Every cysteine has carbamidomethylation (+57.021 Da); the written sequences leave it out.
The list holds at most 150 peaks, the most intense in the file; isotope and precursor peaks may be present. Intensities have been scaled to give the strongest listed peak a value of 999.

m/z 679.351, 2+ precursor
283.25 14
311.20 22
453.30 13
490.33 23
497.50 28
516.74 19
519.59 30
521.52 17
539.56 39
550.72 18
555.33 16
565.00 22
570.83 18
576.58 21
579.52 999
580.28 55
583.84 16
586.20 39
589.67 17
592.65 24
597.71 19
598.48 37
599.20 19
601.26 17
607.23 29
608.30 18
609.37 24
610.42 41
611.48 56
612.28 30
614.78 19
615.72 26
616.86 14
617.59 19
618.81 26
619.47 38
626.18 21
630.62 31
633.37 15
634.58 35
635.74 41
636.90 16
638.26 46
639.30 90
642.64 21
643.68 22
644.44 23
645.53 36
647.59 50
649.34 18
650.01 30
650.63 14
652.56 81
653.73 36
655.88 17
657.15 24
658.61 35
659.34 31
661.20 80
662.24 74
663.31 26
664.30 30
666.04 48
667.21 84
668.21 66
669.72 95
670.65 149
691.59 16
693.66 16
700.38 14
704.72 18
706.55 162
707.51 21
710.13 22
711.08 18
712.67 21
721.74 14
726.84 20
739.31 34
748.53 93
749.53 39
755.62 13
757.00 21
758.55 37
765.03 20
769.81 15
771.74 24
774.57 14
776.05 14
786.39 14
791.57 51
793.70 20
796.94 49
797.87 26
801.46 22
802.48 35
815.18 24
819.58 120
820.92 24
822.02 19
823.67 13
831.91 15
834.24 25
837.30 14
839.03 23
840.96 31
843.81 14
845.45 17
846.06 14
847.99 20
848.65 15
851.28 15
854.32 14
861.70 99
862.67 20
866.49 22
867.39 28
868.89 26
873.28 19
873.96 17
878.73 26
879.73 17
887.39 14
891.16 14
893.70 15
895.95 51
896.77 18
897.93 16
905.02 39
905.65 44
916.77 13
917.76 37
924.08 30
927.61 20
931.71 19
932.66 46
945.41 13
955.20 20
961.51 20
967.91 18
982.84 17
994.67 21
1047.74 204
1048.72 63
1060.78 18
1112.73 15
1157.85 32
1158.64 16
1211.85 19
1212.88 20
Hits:
#1 SLPQLLSEDEAR, very high
Modified residues: none; Molecular formula: C57H96N16O22; Calculated mass: 1356.6885 Da; Matched intensity: 32%; From protein: Uncharacterized protein (SELMODRAFT_428388, D8T2M9); Protein positions: 3-14; Measured neutral mass: 1356.687 Da; Specificity: one end was not made by the enzyme; Order taken from the database: S1-L2, P3-Q4, D9-R12
Peaks accounted for: 490.33 (y4); 619.47 (y5 +E); 706.55 (y6 +S); 819.58 (y7 +L); 932.66 (y8 +L); 1157.85 (y10 +PQ); 579.52 (y10^2); 539.56 (b5); 652.56 (b6 +L); 802.48 (y7-17); 634.58 (b6-18); 670.65 (precursor-18^2); 653.73 (b6 isotope); 707.51 (y6 isotope)

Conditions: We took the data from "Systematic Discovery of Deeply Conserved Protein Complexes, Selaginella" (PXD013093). Organism of origin: Selaginella moellendorffii. Cleaved with trypsin. MS/MS acquired on Orbitrap Fusion Lumos. Fragment masses are of low resolution, good to about 0.5 m/z.